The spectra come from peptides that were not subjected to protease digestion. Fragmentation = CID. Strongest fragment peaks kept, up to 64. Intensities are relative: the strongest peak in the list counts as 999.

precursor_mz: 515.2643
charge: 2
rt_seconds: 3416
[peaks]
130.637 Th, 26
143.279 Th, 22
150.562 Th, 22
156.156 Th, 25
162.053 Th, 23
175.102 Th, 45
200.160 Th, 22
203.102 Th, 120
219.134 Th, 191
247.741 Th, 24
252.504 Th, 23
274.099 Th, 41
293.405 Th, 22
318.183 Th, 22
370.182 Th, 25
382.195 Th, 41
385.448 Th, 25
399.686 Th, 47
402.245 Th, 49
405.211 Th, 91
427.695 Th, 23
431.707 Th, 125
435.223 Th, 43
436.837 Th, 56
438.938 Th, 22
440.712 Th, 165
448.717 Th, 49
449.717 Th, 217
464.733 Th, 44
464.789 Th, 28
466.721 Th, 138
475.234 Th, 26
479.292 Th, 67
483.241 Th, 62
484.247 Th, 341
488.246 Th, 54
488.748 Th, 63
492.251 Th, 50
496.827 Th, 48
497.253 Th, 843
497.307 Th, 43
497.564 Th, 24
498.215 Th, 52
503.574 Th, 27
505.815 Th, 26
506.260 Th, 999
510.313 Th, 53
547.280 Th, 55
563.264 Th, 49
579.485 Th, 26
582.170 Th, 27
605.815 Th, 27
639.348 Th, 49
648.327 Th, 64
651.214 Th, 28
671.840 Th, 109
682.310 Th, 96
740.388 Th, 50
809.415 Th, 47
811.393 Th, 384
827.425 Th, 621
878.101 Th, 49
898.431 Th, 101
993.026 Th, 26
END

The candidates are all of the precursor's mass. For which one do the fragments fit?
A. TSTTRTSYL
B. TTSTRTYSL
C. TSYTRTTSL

B, which is TTSTRTYSL.

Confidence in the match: very strong, 99%
Annotated peaks: {"219.134": "y2", "382.195": "y3", "483.241": "y4", "639.348": "y5", "740.388": "y6", "827.425": "y7", "464.733": "y8(2+)", "203.102": "b2", "547.280": "b5", "648.327": "b6", "811.393": "b7", "898.431": "b8", "449.717": "b8(2+)", "809.415": "y7-18", "405.211": "y7-18(2+)", "440.712": "b8-18(2+)", "506.260": "parent-18(2+)"}